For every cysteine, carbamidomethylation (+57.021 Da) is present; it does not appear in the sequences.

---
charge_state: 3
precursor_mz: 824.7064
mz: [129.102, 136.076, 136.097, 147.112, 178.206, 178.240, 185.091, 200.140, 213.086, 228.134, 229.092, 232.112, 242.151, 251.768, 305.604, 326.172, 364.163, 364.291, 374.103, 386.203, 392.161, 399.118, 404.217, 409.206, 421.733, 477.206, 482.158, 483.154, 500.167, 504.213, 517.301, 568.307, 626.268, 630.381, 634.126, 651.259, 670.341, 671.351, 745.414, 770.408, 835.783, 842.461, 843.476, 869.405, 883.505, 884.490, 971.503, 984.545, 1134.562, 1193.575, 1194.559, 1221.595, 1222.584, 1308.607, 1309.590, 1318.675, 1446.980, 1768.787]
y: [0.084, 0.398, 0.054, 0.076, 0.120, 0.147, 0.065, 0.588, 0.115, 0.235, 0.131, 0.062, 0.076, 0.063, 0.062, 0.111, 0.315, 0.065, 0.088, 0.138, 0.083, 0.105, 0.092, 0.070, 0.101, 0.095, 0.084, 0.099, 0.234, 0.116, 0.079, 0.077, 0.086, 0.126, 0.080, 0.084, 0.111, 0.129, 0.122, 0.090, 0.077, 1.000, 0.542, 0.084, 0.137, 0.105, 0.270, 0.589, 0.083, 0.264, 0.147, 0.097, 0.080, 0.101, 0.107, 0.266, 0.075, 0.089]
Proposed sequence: GGNYCVLQM[Oxidation]DPSYEPDLLEQK
How sure: 99%
Other candidates: none close
Modifications: oxidation on M9 | Share of listed intensity explained: 41% | Backbone bonds with an ion: 13 of 20 | Protein match: Bifunctional purine biosynthesis protein ATIC (LOC113500912, A0A7E5WBW0) | Residues: 360-380 | Species: Trichoplusia ni
Peaks accounted for:
- 129.102: y1-H2O
- 136.076: imm Y
- 147.112: y1
- 229.092: b3
- 326.172: internal-PDL
- 364.163: a4
- 386.203: y3-H2O
- 392.161: b4
- 404.217: y3
- 421.733: y7++
- 504.213: internal-LQM[Oxidation]D
- 517.301: y4
- 630.381: y5
- 651.259: b6
- 745.414: y6
- 842.461: y7
- 971.503: y8
- 1134.562: y9
- 1221.595: y10
- 1318.675: y11

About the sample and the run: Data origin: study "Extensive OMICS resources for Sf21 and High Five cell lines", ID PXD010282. The study's record names Spodoptera frugiperda and Trichoplusia ni. Conditions of this sample: strain: High Five; material: cells; extract: tryptic peptides, high pH reversed-phase prefractionated; method: MaxQuant Andromeda peak list, HCD FTMS. Peptides were produced with trypsin as the protease. Processing: isotope clusters collapsed and converted to charge 1; other peaks left as measured.